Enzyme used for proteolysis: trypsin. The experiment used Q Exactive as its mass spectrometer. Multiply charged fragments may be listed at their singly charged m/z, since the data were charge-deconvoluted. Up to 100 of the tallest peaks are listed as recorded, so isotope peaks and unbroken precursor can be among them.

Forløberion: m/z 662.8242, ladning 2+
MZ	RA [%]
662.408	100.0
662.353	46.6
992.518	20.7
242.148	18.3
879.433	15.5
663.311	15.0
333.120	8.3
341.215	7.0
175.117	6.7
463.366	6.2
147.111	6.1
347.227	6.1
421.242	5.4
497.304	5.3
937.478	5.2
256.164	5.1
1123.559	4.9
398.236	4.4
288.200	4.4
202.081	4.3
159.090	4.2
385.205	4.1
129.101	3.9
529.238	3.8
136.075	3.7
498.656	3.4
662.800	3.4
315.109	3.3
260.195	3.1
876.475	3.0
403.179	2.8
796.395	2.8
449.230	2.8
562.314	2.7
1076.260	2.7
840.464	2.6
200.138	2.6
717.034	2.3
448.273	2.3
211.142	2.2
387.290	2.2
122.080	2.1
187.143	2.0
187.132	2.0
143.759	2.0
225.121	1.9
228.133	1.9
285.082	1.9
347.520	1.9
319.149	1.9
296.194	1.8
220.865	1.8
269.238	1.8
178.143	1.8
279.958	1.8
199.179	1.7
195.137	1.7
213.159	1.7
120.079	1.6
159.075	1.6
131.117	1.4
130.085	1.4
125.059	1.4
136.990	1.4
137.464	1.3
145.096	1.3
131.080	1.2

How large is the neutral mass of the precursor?
1323.634 Da, which is the difference m/z − 1.00728 multiplied by 2.

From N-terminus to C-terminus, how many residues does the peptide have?
The peptide is 13 residues long.

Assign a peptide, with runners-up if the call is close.
NSMLDTTISGSAK, 99%

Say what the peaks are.
y1 = 147.111, y5 = 449.230, y6 = 562.314, y9 = 879.433, y10 = 992.518, y11 = 1123.559, b2 = 202.081, b3 = 333.120, y1-H2O = 129.101, y1-NH3 = 130.085, y2-H2O = 200.138, b3-H2O = 315.109

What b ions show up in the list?
b2 and b3.